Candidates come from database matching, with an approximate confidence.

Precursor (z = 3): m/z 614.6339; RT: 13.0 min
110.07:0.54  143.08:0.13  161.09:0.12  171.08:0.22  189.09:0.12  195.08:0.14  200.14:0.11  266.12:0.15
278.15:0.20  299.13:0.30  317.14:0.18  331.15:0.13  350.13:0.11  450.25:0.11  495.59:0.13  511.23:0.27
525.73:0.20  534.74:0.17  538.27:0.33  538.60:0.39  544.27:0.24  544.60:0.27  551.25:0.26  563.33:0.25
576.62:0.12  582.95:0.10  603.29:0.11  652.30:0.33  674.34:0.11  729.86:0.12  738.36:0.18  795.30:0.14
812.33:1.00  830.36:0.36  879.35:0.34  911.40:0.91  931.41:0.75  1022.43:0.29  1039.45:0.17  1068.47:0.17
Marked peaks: y8 931.41 | Imm-H 110.07 | y7 830.36 | y14+++ iso1 544.60 | y14+++ 544.27 | y9-H2O++ 525.73 | y13-H2O++ 738.36 | y9++ 534.74 | y9 1068.47 | b5-NH3++ 266.12 | b2-NH3 195.08 | b3-H2O 331.15 | y15+++ 576.62 | internal HQAL 450.25 | y12-H2O++ 674.34
Possible identities: {"NPHQALLHTANRPEDE": "60%"}

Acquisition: Taxon: Homo sapiens. The study maps site-specific N-glycosylation of the ErbB2 receptor in gastric cancer cells and asks how ST6Gal1-mediated alpha2,6-sialylation affects trastuzumab sensitivity. ErbB2 was immunoprecipitated from NCI-N87 wild-type and three CRISPR ST6GAL1 knockout clones (two biological replicates), gel-purified and analysed by glycoproteomics. Recorded for this sample: material: ErbB2 immunoprecipitate, gel band. Digest: trypsin. Mass spectrometer Orbitrap Fusion, fragmentation HCD.